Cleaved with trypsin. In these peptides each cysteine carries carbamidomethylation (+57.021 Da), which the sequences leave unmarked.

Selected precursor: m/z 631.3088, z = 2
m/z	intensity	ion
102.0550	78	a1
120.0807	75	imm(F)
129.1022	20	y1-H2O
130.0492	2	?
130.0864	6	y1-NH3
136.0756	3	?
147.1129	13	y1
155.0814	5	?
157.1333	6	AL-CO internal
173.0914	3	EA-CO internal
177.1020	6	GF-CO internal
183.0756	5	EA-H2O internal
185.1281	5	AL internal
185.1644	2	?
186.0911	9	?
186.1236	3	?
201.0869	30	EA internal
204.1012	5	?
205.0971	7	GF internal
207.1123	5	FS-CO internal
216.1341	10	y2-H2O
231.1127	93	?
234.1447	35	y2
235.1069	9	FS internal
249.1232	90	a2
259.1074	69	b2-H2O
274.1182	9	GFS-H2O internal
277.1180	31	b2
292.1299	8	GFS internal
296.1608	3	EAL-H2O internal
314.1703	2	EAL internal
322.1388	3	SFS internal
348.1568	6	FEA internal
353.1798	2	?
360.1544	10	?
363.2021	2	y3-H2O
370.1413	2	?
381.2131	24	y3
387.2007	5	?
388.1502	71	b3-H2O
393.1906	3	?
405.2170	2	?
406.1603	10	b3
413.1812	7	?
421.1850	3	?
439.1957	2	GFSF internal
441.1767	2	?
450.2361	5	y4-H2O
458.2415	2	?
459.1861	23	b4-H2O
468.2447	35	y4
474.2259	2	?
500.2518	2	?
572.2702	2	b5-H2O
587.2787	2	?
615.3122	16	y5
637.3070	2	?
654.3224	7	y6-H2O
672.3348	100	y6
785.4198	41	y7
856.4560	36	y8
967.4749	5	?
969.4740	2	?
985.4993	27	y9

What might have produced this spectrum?
EFEALGFSFSK (prob. 0.99)

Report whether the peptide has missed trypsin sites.
No, none.

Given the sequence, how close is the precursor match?
+0.3 ppm, based on a calculated m/z of 631.3086.